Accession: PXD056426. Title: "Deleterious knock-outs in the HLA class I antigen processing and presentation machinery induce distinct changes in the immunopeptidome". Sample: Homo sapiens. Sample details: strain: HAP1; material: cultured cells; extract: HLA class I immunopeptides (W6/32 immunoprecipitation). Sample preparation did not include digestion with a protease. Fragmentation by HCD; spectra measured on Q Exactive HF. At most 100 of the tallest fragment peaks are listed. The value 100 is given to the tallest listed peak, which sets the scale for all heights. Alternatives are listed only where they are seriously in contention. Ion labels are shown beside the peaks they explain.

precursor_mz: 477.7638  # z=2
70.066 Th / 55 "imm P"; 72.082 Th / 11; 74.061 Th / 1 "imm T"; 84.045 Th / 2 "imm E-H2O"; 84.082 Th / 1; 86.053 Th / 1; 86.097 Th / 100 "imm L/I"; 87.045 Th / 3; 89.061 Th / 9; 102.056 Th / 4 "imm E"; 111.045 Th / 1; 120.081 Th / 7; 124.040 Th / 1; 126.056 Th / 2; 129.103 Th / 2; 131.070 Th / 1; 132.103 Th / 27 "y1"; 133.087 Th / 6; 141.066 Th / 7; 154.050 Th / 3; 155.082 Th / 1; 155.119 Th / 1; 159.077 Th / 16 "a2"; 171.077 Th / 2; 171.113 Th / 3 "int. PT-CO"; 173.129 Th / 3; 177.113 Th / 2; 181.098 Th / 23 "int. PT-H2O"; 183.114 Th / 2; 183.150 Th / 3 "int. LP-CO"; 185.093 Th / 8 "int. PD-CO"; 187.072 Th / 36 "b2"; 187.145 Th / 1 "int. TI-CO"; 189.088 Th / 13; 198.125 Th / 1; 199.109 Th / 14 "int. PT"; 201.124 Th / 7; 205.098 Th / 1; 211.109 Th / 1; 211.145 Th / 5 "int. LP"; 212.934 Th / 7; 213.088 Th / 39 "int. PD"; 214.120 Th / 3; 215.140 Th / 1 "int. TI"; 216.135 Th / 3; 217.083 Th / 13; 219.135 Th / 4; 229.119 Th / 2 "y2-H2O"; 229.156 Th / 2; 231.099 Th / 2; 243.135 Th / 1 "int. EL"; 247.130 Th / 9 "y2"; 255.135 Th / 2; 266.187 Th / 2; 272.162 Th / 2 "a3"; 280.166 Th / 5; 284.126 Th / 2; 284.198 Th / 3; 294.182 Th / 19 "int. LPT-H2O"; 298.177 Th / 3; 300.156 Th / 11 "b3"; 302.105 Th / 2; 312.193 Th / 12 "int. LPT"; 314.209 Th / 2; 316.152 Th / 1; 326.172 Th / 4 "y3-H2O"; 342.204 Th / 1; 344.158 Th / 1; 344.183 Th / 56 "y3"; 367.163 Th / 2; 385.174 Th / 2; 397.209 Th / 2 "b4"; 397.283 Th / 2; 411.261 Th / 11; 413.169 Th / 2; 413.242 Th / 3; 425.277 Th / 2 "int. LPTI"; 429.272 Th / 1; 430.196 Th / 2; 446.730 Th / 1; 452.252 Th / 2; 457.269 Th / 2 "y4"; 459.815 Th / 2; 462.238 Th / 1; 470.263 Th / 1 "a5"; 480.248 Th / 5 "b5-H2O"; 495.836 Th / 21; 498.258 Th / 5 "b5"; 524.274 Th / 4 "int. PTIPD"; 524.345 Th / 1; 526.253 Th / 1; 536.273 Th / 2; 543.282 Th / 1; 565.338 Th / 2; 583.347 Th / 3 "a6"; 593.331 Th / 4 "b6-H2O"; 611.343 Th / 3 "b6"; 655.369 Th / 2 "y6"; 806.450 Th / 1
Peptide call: GELPTIPDL - high
Modified residues: none
Molecular formula: C43H71N9O15
Matched intensity: 70%
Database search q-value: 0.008